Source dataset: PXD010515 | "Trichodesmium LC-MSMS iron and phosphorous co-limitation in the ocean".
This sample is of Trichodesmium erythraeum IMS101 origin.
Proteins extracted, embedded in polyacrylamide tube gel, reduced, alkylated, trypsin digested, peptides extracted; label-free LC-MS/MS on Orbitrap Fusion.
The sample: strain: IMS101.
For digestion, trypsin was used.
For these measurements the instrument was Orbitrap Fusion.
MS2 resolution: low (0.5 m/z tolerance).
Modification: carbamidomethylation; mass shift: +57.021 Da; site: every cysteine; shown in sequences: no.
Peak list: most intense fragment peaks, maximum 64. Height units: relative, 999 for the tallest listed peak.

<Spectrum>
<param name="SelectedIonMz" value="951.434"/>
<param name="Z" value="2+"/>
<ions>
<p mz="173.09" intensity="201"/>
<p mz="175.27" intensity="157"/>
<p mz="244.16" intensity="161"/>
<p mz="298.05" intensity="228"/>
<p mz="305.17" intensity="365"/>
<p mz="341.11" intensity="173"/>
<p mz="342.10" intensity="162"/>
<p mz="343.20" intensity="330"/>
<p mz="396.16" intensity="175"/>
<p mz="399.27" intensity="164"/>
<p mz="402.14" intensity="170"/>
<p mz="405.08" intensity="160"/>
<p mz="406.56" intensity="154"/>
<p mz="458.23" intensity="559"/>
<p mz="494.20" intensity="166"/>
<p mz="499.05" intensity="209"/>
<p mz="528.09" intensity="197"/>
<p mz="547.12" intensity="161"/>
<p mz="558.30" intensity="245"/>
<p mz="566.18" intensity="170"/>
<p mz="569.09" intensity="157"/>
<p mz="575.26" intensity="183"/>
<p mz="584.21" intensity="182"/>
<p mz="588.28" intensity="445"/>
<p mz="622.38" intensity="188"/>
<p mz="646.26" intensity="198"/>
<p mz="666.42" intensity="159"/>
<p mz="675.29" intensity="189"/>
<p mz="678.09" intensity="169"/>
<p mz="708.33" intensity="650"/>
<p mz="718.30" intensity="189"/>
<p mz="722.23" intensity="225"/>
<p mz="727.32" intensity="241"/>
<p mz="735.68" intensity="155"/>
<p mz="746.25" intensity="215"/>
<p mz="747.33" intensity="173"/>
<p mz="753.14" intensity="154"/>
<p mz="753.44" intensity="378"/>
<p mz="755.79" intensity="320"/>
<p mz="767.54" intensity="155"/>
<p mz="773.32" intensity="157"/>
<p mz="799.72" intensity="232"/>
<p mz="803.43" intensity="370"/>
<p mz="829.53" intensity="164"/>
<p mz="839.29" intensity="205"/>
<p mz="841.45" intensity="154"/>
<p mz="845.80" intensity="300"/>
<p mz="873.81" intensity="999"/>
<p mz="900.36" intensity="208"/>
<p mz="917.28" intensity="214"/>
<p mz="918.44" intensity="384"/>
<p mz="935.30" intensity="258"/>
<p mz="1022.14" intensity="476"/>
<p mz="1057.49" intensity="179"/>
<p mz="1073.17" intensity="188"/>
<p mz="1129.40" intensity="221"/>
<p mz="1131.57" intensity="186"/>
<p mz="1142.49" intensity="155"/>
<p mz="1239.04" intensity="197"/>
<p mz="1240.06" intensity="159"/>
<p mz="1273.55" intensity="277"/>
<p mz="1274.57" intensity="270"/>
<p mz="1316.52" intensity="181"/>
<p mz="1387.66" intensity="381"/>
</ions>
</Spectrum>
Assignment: SGEGNALENLGNAYYSSR
Match confidence: strong
Next best: none found
Chemical formula: C79H120N24O31
Fragment assignments: 175.27 = y1; 244.16 = y2-H2O; 494.20 = y4-H2O; 499.05 = b6-NH3; 675.29 = y5; 746.25 = y6; 900.36 = y8-NH3; 917.28 = y8; 1273.55 = y11; 1274.57 = y11 M+1